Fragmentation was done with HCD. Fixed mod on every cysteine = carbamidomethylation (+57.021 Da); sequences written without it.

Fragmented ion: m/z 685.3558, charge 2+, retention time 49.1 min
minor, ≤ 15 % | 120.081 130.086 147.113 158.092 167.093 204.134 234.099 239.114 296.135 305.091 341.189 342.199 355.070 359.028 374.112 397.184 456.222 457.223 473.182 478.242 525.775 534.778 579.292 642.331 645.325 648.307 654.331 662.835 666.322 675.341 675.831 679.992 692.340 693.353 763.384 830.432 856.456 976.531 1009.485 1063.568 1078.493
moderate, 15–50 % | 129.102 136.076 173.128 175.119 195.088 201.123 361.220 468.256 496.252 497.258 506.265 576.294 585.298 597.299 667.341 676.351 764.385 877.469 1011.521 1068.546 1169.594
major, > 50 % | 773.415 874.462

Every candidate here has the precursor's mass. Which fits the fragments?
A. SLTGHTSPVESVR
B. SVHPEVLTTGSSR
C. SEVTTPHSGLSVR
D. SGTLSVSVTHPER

A fits best. Matched fragment ions of the b and y series: 13 for A, 1 for B, 3 for C and 3 for D.

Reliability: 0.99
Interpreted peaks: 874.46 (y8); 773.42 (y7); 676.35 (precursor-H2O++); 173.13 (a2); 497.26 (y9-H2O++); 585.30 (y11++); 506.27 (y9++); 468.26 (a5); 201.12 (b2); 1068.55 (y10); 175.12 (y1); 496.25 (b5); 576.29 (y11-H2O++); 1011.52 (y9); 361.22 (y3); 597.30 (b6); 195.09 (int(GH)); 1169.59 (y11); 525.78 (y10-H2O++); 296.14 (int(TGH)); 534.78 (y10++); 579.29 (b6-H2O); 666.32 (b7-H2O); 856.46 (y8-H2O); 478.24 (b5-H2O); 167.09 (int(GH-CO)); 397.18 (int(TGHT)); 239.11 (int(HT)); 158.09 (y1-NH3)